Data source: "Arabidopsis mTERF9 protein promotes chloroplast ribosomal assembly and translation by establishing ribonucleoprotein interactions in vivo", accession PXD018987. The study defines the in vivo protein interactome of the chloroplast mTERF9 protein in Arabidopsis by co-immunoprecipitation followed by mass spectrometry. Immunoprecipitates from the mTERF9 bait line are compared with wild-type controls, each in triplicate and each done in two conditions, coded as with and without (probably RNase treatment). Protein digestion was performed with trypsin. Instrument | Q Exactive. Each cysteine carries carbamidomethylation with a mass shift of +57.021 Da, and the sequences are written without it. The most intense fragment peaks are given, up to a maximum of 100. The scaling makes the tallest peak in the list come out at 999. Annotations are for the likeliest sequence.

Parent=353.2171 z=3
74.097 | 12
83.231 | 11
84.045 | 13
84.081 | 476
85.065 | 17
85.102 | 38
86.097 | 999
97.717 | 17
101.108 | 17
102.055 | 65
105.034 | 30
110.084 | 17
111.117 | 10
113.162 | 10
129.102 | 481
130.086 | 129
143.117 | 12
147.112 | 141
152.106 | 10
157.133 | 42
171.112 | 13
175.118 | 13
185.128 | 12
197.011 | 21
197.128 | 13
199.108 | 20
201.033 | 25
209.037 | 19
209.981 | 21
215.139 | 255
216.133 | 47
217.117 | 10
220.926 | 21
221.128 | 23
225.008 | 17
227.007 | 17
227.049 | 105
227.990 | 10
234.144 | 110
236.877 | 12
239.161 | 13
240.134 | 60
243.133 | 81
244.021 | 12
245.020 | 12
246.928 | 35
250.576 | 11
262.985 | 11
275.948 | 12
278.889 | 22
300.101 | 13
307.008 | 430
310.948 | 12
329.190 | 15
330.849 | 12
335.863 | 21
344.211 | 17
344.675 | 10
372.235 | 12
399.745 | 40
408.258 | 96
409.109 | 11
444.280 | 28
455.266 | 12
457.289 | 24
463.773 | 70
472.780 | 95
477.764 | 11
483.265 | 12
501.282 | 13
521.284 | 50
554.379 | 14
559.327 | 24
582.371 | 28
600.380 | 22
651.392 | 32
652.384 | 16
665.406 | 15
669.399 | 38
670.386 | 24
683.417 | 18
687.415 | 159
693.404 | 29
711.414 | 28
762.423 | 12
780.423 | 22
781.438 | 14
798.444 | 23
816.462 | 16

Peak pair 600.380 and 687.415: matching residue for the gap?
The residue mass of serine (S) is 87.032, which matches the gap of 87.035.

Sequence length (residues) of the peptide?
Residues: 9.

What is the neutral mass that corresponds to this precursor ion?
1056.629 Da. Working: subtract the proton mass 1.00728 from the m/z, then multiply by 3.

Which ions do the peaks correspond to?
y1 (147.112) | y2 (234.144) | y4 (444.280) | y5 (600.380) | y6 (687.415) | y6²⁺ (344.211) | y7²⁺ (408.258) | y8²⁺ (472.780) | b2 (243.133) | b6 (711.414) | y1-H2O (129.102) | y1-NH3 (130.086) | y2-H2O (216.133) | y2-NH3 (217.117) | y5-H2O (582.371) | y6-H2O (669.399) | y6-NH3 (670.386) | y7-NH3²⁺ (399.745) | y8-H2O²⁺ (463.773) | b6-H2O (693.404) | a2 (215.139) | a6 (683.417) | int(KSR) (372.235) | immonium E-H2O (84.045) | immonium K-NH3 (84.081) | immonium L/I (86.097) | immonium K (101.108) | immonium E (102.055)

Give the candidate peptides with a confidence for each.
LEKSRPISK
Match confidence: 99%

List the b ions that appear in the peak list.
b2 and b6.

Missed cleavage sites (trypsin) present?
Missed cleavages: 1; C-terminal to K3.

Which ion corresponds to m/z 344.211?
The ion y6²⁺ gives the peak at m/z 344.211; it corresponds to the last 6 residues (SRPISK), charge 2+.